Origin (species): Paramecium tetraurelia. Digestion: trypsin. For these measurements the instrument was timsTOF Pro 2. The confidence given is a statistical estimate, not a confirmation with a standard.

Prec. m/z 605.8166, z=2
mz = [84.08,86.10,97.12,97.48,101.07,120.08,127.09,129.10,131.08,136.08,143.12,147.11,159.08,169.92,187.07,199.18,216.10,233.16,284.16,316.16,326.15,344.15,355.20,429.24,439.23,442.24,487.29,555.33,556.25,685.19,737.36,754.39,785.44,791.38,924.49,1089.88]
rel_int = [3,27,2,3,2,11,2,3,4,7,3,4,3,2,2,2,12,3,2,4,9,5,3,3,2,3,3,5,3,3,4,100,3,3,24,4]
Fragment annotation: [(439.23, "y3"), (754.39, "y6"), (924.49, "y8"), (159.08, "b2"), (216.10, "b3"), (344.15, "b5"), (737.36, "y6-NH3"), (326.15, "b5-H2O"), (131.08, "a2"), (316.16, "a5"), (86.10, "immonium L/I"), (120.08, "immonium F"), (136.08, "immonium Y")]
Suggested sequence: SAGAGIPAFYTR - probable
Molecular formula: C55H83N15O16; Calculated mass: 1209.6142 Da; Mass error: +3.7 ppm; Share of listed intensity explained: 77%; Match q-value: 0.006; From protein: Succinyl-CoA:3-ketoacid-coenzyme A transferase (GSPATT00021628001, A0DZJ4); Species: Paramecium tetraurelia; Order taken from the database: S1-A2, P7-F9, Y10-R12